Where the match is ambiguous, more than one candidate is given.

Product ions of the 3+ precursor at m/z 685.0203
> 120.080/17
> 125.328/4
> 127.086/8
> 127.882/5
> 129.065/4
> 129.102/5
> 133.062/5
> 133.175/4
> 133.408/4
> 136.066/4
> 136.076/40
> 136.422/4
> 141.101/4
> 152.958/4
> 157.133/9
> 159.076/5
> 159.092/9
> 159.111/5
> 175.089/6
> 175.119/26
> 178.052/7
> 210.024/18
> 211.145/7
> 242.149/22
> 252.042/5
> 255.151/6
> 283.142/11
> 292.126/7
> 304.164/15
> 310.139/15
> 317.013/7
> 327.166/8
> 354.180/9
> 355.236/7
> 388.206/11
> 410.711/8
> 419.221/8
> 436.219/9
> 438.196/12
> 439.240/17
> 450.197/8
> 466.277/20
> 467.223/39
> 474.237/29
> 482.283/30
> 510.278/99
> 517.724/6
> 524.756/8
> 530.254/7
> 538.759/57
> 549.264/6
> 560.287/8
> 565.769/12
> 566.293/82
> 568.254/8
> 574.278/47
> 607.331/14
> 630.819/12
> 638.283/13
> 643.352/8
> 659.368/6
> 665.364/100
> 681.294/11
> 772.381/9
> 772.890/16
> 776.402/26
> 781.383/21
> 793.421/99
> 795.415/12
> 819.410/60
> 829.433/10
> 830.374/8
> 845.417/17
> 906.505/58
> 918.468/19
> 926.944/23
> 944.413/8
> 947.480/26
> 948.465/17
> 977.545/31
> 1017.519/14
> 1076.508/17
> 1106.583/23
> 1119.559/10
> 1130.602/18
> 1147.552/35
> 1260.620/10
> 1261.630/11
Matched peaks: 665.364 = y5 | 793.421 = y6 | 510.278 = b5 | 566.293 = y4 | 819.410 = b8 | 906.505 = y7 | 538.759 = b10++ | 574.278 = b11++ | 136.076 = immonium Y | 467.223 = y3 | 1147.552 = b11 | 977.545 = y8 | 482.283 = a5 | 474.237 = b9++ | 776.402 = y6-NH3 | 175.119 = y1 | 1106.583 = y9 | 242.149 = int(LQ) | 439.240 = b4 | 1076.508 = b10 | 304.164 = y2 | 310.139 = int(PPD) | 607.331 = b6 | 438.196 = int(PPDQ) | 565.769 = b11-NH3++ | 630.819 = b12++ | 283.142 = int(PGQ) | 1261.630 = b12 isotope | 388.206 = y6-H2O++ | 1260.620 = b12 | 1119.559 = a11 | 354.180 = int(PGQA) | 450.197 = y3-NH3 | 549.264 = y4-NH3
Candidate: RPGQAPPDQEALQVVYER
Match probability: 0.99
Modifications: none | Molecular formula: C89H141N27O29 | Theoretical neutral mass: 2052.0389 Da | Precursor mass error: +0.1 ppm | Explained intensity: 68% | Protein: ADP-ribosylation factor-binding protein GGA2 (GGA2, Q9UJY4) | Precursor neutral mass: 2052.039 Da

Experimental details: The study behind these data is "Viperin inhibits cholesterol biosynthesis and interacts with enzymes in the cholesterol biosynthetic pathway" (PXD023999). Sampled organism(s): Homo sapiens. The sample: strain: HEK293T; material: cells; genotype: 3x-FLAG empty vector; treatment: anti-FLAG pull-down; extract: anti-FLAG immunoprecipitation. Peptides were produced with trypsin as the protease. Peptides were fragmented with HCD and the spectra were recorded on Orbitrap Fusion.